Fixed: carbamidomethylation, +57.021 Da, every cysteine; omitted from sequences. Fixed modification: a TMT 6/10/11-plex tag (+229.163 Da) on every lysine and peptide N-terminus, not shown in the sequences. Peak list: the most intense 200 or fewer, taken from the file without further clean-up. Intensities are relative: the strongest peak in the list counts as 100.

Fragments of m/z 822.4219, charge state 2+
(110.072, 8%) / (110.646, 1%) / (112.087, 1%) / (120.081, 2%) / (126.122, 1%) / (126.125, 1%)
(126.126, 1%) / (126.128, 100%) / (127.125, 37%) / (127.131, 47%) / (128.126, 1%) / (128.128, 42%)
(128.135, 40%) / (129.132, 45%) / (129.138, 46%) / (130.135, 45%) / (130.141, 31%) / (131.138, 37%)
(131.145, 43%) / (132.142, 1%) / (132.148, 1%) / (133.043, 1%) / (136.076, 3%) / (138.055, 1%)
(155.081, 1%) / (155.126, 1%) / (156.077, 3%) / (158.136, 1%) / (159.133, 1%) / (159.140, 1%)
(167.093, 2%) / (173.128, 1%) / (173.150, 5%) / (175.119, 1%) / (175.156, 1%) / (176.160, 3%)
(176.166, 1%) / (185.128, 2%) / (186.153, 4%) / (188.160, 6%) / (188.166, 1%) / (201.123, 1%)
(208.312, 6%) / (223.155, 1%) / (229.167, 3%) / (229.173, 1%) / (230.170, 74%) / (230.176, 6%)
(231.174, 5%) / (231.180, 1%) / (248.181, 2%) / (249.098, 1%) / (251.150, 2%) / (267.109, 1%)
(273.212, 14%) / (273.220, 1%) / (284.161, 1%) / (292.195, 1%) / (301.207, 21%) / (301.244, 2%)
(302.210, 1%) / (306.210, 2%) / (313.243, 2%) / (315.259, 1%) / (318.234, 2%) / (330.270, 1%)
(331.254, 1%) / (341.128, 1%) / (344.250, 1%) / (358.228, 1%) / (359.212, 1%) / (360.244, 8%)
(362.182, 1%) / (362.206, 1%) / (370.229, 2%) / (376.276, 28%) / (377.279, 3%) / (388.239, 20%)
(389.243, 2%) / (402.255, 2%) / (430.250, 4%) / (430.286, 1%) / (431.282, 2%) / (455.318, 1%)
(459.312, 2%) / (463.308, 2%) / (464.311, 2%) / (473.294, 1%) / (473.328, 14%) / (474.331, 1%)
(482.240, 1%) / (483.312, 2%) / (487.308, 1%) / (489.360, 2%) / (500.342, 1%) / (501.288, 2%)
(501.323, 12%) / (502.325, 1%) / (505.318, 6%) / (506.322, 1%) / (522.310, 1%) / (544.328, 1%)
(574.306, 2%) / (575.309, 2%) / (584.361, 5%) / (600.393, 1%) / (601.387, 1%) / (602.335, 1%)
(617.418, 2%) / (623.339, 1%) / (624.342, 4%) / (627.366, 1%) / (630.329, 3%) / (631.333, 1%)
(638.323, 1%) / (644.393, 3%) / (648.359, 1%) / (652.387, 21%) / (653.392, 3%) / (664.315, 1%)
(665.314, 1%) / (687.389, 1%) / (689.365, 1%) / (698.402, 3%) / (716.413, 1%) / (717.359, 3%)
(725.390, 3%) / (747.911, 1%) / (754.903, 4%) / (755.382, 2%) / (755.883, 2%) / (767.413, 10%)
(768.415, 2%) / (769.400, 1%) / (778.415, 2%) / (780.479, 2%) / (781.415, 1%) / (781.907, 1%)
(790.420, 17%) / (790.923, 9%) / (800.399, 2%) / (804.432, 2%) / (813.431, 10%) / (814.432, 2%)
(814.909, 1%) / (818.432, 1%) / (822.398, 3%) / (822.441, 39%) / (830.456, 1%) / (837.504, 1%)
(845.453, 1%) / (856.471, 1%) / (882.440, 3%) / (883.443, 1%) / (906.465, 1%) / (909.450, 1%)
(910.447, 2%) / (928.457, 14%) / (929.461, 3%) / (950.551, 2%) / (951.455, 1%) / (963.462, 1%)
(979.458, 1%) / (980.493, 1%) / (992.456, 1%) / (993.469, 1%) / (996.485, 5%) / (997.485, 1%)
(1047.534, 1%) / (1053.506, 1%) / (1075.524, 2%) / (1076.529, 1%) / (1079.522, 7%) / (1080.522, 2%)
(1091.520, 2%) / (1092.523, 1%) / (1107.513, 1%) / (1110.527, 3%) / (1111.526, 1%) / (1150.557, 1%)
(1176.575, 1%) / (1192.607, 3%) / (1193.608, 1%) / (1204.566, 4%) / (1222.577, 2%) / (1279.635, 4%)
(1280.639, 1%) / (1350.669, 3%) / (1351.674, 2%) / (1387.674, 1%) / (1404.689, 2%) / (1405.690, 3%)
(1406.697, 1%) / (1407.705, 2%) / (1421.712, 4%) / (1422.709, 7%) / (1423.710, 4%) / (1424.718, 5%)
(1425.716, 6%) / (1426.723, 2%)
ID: ASLM[+15.9949]NDDFEK
Chance of being right: 0.99
Other contenders: none close
Molecular formula: C65[13C]8H116N14[15N]2O24S
Calculated monoisotopic mass: 1642.8278 Da
Precursor error: +0.9 ppm
Explained intensity: 76%
Backbone bonds with an ion: 9 of 9
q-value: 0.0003
Organism: Homo sapiens
Order taken from the database: none
Peak identities:
376.276 y1
505.318 y2
652.387 y3
767.413 y4
882.440 y5
996.485 y6
301.207 b1
388.239 b2
501.323 b3
648.359 b4
992.456 b7
487.308 y2-H2O
979.458 y6-NH3
1079.522 y7-CH4SO
1192.607 y8-CH4SO
1279.635 y9-CH4SO
370.229 b2-H2O
483.312 b3-H2O
584.361 b4-CH4SO
698.402 b5-CH4SO
813.431 b6-CH4SO
928.457 b7-CH4SO
1075.524 b8-CH4SO
1204.566 b9-CH4SO
273.212 a1
360.244 a2
473.328 a3
790.420 parent-CH4SO++
120.081 imm. F
230.170 intact tag
126.122 reporter
126.125 reporter
126.126 reporter
126.128 reporter
127.125 reporter
127.131 reporter
128.126 reporter
128.128 reporter
128.135 reporter
129.132 reporter
129.138 reporter
130.135 reporter
130.141 reporter
131.138 reporter
131.145 reporter
132.142 reporter isotope
132.148 reporter isotope
231.174 intact tag isotope
302.210 b1 isotope
377.279 y1 isotope
389.243 b2 isotope
474.331 a3 isotope
502.325 b3 isotope
506.322 y2 isotope
653.392 y3 isotope
768.415 y4 isotope
790.923 parent-CH4SO++ isotope
814.432 b6-CH4SO isotope
883.443 y5 isotope
929.461 b7-CH4SO isotope
997.485 y6 isotope
1076.529 b8-CH4SO isotope
1080.522 y7-CH4SO isotope
1193.608 y8-CH4SO isotope
1280.639 y9-CH4SO isotope

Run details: Species of origin: Homo sapiens. Sample conditions: run type: fraction series; material: cells; fraction: 3. Digestion was done with trypsin. The instrument was Q Exactive HF, and the fragmentation method was HCD.